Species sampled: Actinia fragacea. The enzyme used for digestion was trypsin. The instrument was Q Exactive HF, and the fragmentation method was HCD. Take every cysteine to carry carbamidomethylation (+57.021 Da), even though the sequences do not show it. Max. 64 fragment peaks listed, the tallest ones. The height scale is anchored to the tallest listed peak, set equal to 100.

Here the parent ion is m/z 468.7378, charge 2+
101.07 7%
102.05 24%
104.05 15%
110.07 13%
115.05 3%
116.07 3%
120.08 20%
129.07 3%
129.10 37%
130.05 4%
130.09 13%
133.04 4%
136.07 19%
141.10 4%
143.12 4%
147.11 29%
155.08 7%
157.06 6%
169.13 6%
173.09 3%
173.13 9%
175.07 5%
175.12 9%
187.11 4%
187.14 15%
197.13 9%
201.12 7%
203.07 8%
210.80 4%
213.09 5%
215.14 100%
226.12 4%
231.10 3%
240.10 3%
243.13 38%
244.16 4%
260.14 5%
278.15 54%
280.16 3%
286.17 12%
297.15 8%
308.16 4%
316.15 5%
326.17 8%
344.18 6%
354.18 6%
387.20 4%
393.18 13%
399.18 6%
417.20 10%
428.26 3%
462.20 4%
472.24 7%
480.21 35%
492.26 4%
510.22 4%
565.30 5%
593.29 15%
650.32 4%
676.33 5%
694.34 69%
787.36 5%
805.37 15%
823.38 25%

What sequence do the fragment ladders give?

Precursor neutral mass is 935.461 Da (m/z 468.7378, charge state 2+).

Take water plus a proton (19.018) as the start and read the y series from the C-terminus:
y1 147.11: +128.09 = K
y2 278.15: +131.04 = M
y3 393.18: +115.03 = D
y4 480.21: +87.03 = S
y5 593.29: +113.08 = L/I
y6 694.34: +101.05 = T
y7 823.38: +129.04 = E
Remainder from the last y ion to MH+: 113.09 = L/I

b ladder, read from the N-terminal end, beginning with a proton (1.007):
b2 243.13: +242.12 = a gap that may be E + L/I, or K + N (this step gives no order)
b3 344.18: +101.05 = T

The matching sequence is LETLSDMK, which has a calculated mass of 935.463 Da. The ladders do not distinguish L from I.

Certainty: 99%
What each peak is:
  147.11 y1
  278.15 y2
  393.18 y3
  480.21 y4
  593.29 y5
  694.34 y6
  823.38 y7
  243.13 b2
  344.18 b3
  129.10 y1-H2O
  130.09 y1-NH3
  260.14 y2-H2O
  462.20 y4-H2O
  676.33 y6-H2O
  805.37 y7-H2O
  326.17 b3-H2O
  215.14 a2
  173.13 internal-LS-CO
  175.07 internal-SD-CO
  201.12 internal-LS
  203.07 internal-SD
  213.09 internal-ET-H2O
  231.10 internal-ET
  316.15 internal-LSD
  417.20 internal-TLSD
  102.05 immonium E
  104.05 immonium M